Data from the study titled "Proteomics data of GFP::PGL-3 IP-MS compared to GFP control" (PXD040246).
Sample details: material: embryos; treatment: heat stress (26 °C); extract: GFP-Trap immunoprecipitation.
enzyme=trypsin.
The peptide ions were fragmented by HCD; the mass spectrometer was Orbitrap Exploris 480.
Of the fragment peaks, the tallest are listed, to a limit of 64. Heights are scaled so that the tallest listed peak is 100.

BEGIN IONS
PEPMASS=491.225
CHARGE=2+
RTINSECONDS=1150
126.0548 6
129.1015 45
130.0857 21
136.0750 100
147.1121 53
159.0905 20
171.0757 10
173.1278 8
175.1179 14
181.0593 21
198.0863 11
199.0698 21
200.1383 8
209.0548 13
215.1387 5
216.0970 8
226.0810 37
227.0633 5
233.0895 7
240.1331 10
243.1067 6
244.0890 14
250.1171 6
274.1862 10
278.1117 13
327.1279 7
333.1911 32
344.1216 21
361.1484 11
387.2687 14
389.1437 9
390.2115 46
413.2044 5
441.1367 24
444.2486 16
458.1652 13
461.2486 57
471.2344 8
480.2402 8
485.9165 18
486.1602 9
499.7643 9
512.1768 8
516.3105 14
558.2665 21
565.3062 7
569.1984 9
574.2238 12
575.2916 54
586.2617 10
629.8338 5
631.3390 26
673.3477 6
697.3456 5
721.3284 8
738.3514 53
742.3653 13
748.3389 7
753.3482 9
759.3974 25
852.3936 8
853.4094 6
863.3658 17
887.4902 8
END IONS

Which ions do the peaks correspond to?
136.0750 Y immonium, 461.2486 y4, 575.2916 y5, 147.1121 y1, 738.3514 y6, 390.2115 y3, 129.1015 y1-H2O, 226.0810 b2-H2O, 333.1911 y2, 558.2665 y5-NH3, 130.0857 y1-NH3, 159.0905 W immonium, 244.0890 b2, 278.1117 int(NY), 574.2238 b5-H2O, 389.1437 b3-H2O, 721.3284 y6-NH3, 216.0970 a2, 852.3936 y7, 250.1171 int(NY-CO), 243.1067 int(NAG), 227.0633 b2-NH3

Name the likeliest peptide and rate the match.
ENYNAGWK - 0.99

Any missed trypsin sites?
It has none.